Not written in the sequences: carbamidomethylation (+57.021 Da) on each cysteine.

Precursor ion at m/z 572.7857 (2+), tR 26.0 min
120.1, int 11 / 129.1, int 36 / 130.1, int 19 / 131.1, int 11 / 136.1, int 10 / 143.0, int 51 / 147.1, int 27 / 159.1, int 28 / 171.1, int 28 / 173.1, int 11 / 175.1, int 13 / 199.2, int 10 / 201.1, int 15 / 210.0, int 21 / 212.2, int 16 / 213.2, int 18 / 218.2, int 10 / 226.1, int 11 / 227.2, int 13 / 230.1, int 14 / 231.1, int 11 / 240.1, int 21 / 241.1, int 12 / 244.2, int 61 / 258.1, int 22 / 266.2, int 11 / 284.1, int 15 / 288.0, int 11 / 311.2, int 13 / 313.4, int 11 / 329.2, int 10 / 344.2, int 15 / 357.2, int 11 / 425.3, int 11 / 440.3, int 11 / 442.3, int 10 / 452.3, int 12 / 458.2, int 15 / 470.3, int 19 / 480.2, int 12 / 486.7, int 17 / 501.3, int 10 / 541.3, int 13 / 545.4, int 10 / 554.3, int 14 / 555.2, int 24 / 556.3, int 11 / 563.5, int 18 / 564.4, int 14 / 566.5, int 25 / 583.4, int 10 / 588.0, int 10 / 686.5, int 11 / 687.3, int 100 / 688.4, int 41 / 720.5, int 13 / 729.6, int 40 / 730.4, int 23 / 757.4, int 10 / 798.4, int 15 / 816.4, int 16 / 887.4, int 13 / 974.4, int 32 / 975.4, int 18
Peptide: GLSAEPGWQ[Deamidated]AK
Posterior probability: 70%
Not ruled out: none
Peak assignments: 129.1 (y1-H2O), 143.0 (a2), 147.1 (y1), 159.1 (immonium W), 171.1 (b2), 201.1 (y2-NH3), 218.2 (y2), 230.1 (a3), 240.1 (b3-H2O), 258.1 (b3), 311.2 (b4-H2O), 329.2 (b4), 344.2 (y6 2+), 440.3 (b5-H2O), 458.2 (b5), 555.2 (b6), 556.3 (b6 isotope), 687.3 (y6), 688.4 (y6 isotope), 798.4 (b8), 816.4 (y7), 887.4 (y8), 974.4 (y9), 975.4 (y9 isotope)

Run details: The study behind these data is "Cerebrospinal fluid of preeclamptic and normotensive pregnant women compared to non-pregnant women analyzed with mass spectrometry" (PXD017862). Organism of origin: Homo sapiens. Sample details: material: cerebrospinal fluid. The digestion used trypsin. Precursors were fragmented using HCD; instrument: Orbitrap Fusion Lumos. MS2 resolution: low (0.5 m/z tolerance).